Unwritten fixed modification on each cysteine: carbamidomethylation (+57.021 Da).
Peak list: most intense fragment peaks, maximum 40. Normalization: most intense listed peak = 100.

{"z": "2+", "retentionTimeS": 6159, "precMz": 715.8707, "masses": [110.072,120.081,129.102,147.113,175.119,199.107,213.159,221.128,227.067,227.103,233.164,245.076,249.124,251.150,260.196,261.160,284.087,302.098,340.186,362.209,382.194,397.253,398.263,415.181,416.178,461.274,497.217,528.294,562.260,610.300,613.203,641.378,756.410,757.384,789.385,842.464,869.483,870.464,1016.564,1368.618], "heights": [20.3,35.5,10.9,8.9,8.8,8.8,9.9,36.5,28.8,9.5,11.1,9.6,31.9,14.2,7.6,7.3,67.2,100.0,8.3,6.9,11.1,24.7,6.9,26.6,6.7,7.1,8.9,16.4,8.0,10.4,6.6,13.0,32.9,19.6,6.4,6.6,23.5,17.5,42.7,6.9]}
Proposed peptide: (+27.99)-DTGIFLDLMHLK
Conf.: 85%
Close rivals: none
Mods: formylation on the N-terminus
Elemental formula: C65H103N15O19S
Monoisotopic mass: 1429.7275 Da
Mass error: -0.5 ppm
Explained intensity: 70%
Bond coverage: 10 of 11
Protein: X-ray repair cross-complementing protein 6 (XRCC6, P12956)
Location: 195-206
Precursor neutral mass: 1429.727 Da
Marked peaks: y1 at 147.113; y2 at 260.196; y3 at 397.253; y4 at 528.294; y5 at 641.378; y6 at 756.410; y7 at 869.483; y8 at 1016.564; b2 at 245.076; b3 at 302.098; b4 at 415.181; b5 at 562.260; y1-H2O at 129.102; b2-H2O at 227.067; b3-H2O at 284.087; internal IF-CO at 233.164; internal HL at 251.150; internal IF at 261.160; internal DLMH at 497.217; imm H at 110.072; imm F at 120.081

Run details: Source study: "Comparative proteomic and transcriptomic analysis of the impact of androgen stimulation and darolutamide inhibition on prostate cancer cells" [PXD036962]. Species sampled: Homo sapiens. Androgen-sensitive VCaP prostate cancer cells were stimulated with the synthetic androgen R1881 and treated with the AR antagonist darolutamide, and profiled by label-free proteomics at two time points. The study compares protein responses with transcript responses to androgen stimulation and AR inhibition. Conditions of this sample: strain: VCaP; material: prostate cancer cell line. Proteins were cut into peptides with trypsin. Precursors were fragmented using HCD; instrument: Q Exactive Plus.